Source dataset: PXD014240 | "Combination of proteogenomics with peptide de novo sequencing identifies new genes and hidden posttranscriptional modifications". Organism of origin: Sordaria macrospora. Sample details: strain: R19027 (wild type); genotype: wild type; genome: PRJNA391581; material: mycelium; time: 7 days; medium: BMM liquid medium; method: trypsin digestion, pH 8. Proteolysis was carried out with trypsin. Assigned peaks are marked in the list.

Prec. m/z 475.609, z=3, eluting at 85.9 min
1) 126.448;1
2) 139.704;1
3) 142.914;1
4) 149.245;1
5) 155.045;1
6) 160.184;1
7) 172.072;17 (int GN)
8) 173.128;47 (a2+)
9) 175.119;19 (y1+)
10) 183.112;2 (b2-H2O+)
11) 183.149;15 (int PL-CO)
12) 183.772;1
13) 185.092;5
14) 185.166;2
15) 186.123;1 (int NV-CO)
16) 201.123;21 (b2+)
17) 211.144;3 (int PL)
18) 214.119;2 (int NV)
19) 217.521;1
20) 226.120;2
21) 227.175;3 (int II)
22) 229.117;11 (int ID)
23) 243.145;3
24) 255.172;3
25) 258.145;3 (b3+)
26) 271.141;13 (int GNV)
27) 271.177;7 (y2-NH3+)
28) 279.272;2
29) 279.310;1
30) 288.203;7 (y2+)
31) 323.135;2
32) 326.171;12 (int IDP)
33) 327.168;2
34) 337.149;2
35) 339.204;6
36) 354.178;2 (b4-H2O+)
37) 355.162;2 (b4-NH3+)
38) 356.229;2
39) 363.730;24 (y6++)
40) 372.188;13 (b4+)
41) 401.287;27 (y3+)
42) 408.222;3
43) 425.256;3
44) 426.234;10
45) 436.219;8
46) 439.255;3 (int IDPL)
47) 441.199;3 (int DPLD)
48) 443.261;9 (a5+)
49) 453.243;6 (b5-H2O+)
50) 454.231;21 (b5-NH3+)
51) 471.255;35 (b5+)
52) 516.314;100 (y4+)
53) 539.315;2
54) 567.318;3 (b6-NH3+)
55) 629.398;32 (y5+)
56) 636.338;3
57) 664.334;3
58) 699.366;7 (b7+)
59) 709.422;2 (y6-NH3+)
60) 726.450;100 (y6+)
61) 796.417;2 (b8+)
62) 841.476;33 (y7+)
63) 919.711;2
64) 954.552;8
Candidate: SLGNVIDPLDIIR - firm, 99%
Molecular formula: C63H109N17O20
Share of listed intensity explained: 88%
Backbone bonds with an ion: 11 of 12
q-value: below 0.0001
Source protein: Valine--tRNA ligase, mitochondrial (SMACR_05409, A0A8S8ZMW2)
Position in protein: 689-701
Species: Sordaria macrospora
Neutral mass: 1423.805 Da
Residues the ladder does not order: S1-L2